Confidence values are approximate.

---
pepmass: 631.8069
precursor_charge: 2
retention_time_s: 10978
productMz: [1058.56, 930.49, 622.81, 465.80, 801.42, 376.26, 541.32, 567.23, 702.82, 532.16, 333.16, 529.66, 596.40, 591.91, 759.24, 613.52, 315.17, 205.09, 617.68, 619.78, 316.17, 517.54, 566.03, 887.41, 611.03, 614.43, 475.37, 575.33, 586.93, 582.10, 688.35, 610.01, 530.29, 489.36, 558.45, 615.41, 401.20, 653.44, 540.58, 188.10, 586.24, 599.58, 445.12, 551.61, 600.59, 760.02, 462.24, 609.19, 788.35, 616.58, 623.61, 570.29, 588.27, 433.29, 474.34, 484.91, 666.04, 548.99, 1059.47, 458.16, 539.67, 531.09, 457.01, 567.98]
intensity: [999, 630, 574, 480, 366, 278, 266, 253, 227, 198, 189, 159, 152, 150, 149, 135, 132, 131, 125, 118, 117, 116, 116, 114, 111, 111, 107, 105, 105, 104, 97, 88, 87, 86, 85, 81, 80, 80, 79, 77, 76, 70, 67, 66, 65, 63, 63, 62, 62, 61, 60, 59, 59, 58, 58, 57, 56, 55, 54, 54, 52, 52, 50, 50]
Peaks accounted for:
1058.56 b7
930.49 b6
622.81 precursor-H2O++
801.42 b5
333.16 y2
315.17 y2-H2O
205.09 y1
887.41 y7-NH3
575.33 y4
688.35 b4
188.10 y1-NH3
445.12 y3-NH3
462.24 y3
788.35 y6-NH3
1059.47 b7 M+1
458.16 b2
Likeliest peptide: [+229.1629]-EVDDLEQW - 99%
Modified residues: a TMT 6/10/11-plex tag on the N-terminus
Explained intensity: 41%
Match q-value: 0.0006
Source protein: Spectrin beta chain (Sptbn1, A6JQC5)
Location: 1706-1713
Observed mass: 1261.599 Da
Order not shown by the fragments: E1-V2

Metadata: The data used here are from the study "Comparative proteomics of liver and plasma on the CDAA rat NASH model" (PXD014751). The sample comes from Rattus norvegicus. Sample conditions: strain: Han Wistar (RjHan:WI); time: 12 weeks on diet; diet: CDAA and CSAA animals mixed in one TMT plex. Digest: trypsin. These are CID spectra acquired on Orbitrap Fusion Lumos. Expect fragment mass errors of up to 0.5 m/z.